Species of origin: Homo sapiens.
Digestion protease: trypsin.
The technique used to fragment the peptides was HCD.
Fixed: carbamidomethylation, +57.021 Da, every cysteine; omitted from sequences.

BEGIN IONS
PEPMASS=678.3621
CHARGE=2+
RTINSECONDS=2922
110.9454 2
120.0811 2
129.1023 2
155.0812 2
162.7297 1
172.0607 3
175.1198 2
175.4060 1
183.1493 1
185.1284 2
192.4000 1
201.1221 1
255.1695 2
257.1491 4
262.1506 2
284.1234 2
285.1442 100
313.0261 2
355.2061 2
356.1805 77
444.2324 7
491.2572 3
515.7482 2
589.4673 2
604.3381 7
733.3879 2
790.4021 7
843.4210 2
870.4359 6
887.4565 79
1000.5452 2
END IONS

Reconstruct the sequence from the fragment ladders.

Precursor at m/z 678.3621 and 2+, hence neutral mass 1354.710 Da.

With water plus a proton (19.018) as the starting point, the y ladder from the C-terminus reads:
y1 175.1198: +156.1020 = R
y2 262.1506: +87.0308 = S
y4 491.2572: +229.1066 = perhaps Q + T (order unknown)
y5 604.3381: +113.0809 = L/I
y6 733.3879: +129.0498 = E
y7 790.4021: +57.0142 = G
y8 887.4565: +97.0544 = P
y9 1000.5452: +113.0887 = L/I
Last y -> MH+ (whole peptide): 355.17 = a gap (residues unknown)

b series | from N-terminus | start H+ (1.007):
b? 172.0607: +171.0534 = perhaps G + N (order unknown)
b? 285.1442: +113.0835 = L/I
b? 356.1805: +71.0363 = A

These steps get as far as [171.0534 Da]LALPGEL[229.1066 Da]SR, leaving the gaps open. L = Leu or Ile.

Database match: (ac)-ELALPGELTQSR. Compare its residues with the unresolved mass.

The gap of 171.0534 is (ac)-E, calculated 171.053.
The gap of 229.1066 is TQ, calculated 229.106.
The peptide's calculated mass is 1354.709 Da.

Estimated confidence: 99%
Labelled peaks: 285.1442: b2, 887.4565: y8, 356.1805: b3, 604.3381: y5, 790.4021: y7, 444.2324: y8²⁺, 870.4359: y8-NH3, 257.1491: a2, 172.0607: b1, 491.2572: y4, 175.1198: y1, 733.3879: y6, 185.1284: internal-LA, 1000.5452: y9, 284.1234: internal-PGE, 155.0812: internal-PG, 262.1506: y2